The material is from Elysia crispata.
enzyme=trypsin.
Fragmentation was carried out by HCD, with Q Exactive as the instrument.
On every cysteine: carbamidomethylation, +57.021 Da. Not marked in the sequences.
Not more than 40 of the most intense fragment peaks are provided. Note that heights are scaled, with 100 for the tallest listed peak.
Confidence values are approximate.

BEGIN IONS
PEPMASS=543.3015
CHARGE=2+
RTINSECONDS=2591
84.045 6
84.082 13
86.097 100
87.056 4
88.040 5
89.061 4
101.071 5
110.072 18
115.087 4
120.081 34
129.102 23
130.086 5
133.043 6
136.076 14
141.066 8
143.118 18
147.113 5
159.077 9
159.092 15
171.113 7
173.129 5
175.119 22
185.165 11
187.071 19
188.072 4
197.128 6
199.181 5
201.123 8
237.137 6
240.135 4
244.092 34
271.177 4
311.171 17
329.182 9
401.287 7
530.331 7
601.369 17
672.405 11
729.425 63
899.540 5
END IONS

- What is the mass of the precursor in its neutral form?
  With 1.00728 as the proton mass, (m/z − 1.00728) × 2 = 1084.588 Da.

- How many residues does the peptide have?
  11 residues.

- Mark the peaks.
  y(1): 175.119
y(3): 401.287
y(4): 530.331
y(5): 601.369
y(6): 672.405
y(7): 729.425
y(9): 899.540
b(2): 187.071
b(3): 244.092
y(2)-NH3: 271.177
a(2): 159.077
int GL-CO: 143.118
int GL: 171.113
imm. E-H2O: 84.045
imm. L/I: 86.097
imm. D: 88.040

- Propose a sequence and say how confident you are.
  ADGLGAAELLR (99%)

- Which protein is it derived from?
  L-fucose mutarotase (RRG08_022144, A0AAE0Y1H5), residues 49 to 59.

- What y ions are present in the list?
  y1, y3, y4, y5, y6, y7 and y9.

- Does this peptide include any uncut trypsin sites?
  None present.